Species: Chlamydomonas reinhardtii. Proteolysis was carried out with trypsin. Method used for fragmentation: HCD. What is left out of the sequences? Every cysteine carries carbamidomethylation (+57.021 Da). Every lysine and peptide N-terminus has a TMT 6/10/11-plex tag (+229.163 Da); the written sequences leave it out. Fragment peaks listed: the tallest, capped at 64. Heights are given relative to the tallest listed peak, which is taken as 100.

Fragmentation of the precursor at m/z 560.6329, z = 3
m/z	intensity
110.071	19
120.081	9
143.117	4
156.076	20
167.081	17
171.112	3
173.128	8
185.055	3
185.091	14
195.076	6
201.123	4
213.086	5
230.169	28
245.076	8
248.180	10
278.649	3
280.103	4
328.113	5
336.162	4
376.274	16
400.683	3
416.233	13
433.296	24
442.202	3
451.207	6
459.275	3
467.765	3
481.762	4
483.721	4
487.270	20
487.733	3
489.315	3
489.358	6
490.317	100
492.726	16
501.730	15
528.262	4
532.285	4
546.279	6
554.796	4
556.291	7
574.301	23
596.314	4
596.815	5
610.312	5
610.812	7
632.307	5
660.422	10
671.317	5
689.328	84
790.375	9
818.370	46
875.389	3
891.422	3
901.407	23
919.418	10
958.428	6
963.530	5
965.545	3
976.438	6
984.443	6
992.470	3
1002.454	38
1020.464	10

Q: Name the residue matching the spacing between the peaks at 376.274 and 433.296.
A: Here the gap is 57.022, a match for glycine (G) with its residue mass of 57.021.

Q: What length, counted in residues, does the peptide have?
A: Peptide length = 13 residues.

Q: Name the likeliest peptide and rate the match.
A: GEASDETTVAGGK, 0.99

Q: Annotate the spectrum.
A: int VA-CO = 143.117, int VA = 171.112, int TV-CO = 173.128, int TV = 201.123, tag ion = 230.169, int DE = 245.076, y1 = 376.274, b2 = 416.233, y2 = 433.296, a3 = 459.275, b3 = 487.270, y3 = 490.317, b4-H2O = 556.291, b4 = 574.301, y5 = 660.422, b5-H2O = 671.317, b5 = 689.328, a6 = 790.375, b6 = 818.370, a7 = 891.422, b7-H2O = 901.407, b7 = 919.418, a8 = 992.470, b8-H2O = 1002.454, b8 = 1020.464

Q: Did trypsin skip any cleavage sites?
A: Missed sites: 0.

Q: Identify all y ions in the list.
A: y1, y2, y3 and y5.

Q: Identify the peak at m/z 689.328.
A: m/z 689.328 is labelled b5, which refers to the first 5 residues (GEASD), charge 1+.

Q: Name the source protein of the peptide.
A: Uncharacterized protein (CHLRE_13g573500v5, A8HSW0), residues 172 to 184.